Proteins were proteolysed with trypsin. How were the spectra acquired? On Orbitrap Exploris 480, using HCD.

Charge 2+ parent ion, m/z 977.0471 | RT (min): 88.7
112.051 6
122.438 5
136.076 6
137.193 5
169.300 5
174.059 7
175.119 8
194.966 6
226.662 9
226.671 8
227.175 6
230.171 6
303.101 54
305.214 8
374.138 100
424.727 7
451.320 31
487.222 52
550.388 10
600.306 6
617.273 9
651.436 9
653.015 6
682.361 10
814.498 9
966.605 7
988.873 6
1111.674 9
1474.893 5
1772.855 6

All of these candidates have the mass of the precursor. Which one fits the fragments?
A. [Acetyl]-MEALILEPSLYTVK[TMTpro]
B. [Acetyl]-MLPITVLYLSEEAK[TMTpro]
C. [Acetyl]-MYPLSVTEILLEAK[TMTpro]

Pick A, [Acetyl]-MEALILEPSLYTVK[TMTpro].

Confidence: high, 99%
Peak labels:
- 374.138: b3
- 303.101: b2
- 487.222: b4
- 451.320: y1
- 550.388: y2
- 651.436: y3
- 814.498: y4
- 1111.674: y7
- 305.214: whole tag
- 174.059: b1
- 600.306: b5
- 227.175: internal-LI
- 136.076: immonium Y